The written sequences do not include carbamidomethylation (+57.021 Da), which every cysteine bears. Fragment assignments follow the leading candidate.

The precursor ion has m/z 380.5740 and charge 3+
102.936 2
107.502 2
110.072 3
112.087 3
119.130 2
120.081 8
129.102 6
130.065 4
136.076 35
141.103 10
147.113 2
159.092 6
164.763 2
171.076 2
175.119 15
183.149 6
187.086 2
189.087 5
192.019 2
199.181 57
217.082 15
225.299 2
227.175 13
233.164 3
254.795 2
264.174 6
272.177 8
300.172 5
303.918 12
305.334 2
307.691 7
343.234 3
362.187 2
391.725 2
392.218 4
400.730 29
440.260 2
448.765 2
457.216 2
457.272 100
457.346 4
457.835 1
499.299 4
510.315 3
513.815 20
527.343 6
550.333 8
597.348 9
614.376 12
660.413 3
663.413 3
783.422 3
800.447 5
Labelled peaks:
m/z 175.119: y1 +R
m/z 527.343: y4 +PVR
m/z 264.174: y4++
m/z 614.376: y5 +S
m/z 307.691: y5++
m/z 800.447: y6 +W
m/z 400.730: y6++
m/z 457.272: y7++ +I
m/z 513.815: y8++ +I
m/z 227.175: b2 +LI
m/z 510.315: y4-NH3
m/z 597.348: y5-NH3
m/z 783.422: y6-NH3
m/z 391.725: y6-H2O++
m/z 392.218: y6-NH3++
m/z 199.181: a2
m/z 272.177: IW-CO internal
m/z 300.172: IW internal
m/z 440.260: SPVR internal
m/z 112.087: imm. R-NH3
m/z 159.092: imm. W
Candidate peptides:
1. LIIWSPVRR | confident
Modifications: none | Elemental formula: C54H90N16O11 | Monoisotopic mass: 1138.6975 Da | Precursor error: +2.3 ppm | Matched intensity: 67% | Precursor neutral mass: 1138.700 Da | Order taken from the database: P6-R8

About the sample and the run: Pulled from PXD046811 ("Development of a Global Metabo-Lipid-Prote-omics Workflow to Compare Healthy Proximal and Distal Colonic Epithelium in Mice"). The sample originates from Mus musculus. Conditions of this sample: genotype: wild type; health: healthy. The proteins had been digested by trypsin. Fragmentation was carried out by HCD, with Q Exactive HF-X as the instrument.